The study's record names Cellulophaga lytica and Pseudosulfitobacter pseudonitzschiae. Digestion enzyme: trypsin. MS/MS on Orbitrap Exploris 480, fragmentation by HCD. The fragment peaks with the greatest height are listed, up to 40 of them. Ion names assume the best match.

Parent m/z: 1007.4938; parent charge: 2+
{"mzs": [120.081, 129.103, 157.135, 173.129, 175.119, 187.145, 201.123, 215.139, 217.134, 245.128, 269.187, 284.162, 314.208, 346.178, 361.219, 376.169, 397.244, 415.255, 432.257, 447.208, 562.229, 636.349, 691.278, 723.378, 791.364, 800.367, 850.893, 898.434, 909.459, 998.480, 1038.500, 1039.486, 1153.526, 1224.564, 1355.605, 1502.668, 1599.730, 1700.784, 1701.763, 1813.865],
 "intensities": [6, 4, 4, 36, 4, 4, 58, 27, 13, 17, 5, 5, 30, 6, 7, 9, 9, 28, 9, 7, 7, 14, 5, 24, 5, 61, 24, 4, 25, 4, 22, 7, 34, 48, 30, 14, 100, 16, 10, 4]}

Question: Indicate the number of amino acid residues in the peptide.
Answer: Residues: 18.

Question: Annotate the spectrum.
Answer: y1 (175.119); y3 (361.219); y4 (432.257); y6 (636.349); y7 (723.378); y8 (909.459); y9 (1038.500); y10 (1153.526); y11 (1224.564); y12 (1355.605); y13 (1502.668); y14 (1599.730); y14^2 (800.367); y15 (1700.784); y15^2 (850.893); y16 (1813.865); b2 (201.123); b3 (314.208); b4 (415.255); y14-H2O^2 (791.364); y16-H2O^2 (898.434); b4-H2O (397.244); a2 (173.129); precursor-H2O^2 (998.480); int IT-CO (187.145); int IT (215.139); int PF-CO (217.134); int PF (245.128); int TPF (346.178); int PFM (376.169); int PFMA (447.208); int PFMAD (562.229); int PFMADE (691.278); immonium F (120.081)

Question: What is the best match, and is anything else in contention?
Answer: TVITPFMADEWSGFASVR
Match confidence: 99%
Other candidates: none in contention

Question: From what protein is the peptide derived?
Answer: oxoglutarate dehydrogenase (succinyl-transferring) (Celly_1820, F0RC09, Cellulophaga lytica), residues 507 to 524.

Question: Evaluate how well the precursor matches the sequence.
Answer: Theoretical m/z 1007.4906; mass error +3.2 ppm.

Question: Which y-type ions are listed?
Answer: y1, y3, y4, y6, y7, y8, y9, y10, y11, y12, y13, y14, y15 and y16.

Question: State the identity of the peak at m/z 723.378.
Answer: Peak at m/z 723.378, assigned y7: the last 7 residues (SGFASVR), charge 1+.